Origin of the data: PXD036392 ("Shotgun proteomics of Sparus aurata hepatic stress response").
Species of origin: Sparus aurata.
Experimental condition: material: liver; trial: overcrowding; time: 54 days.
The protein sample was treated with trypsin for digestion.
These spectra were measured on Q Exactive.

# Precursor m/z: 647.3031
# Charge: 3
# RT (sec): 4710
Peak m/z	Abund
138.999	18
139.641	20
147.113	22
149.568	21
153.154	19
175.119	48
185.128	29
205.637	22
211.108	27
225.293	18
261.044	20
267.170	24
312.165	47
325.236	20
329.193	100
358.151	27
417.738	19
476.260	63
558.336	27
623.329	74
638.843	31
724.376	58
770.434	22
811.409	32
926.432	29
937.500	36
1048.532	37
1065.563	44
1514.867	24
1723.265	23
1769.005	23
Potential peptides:
- GTGYHIQAADDSTFFPGR	good, 90%
Formula: C86H122N24O28
Share of listed intensity explained: 47%
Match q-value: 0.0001
Protein match: Elongation factor 1-beta (FARSB, A0A671XBF5)
Taxon: Sparus aurata
Stretches of unproven order: G1-D10, P16-G17
Peaks accounted for:
m/z 175.119: y1+
m/z 329.193: y3+
m/z 476.260: y4+
m/z 623.329: y5+
m/z 312.165: y5++
m/z 724.376: y6+
m/z 811.409: y7+
m/z 926.432: y8+
m/z 358.151: internal GYH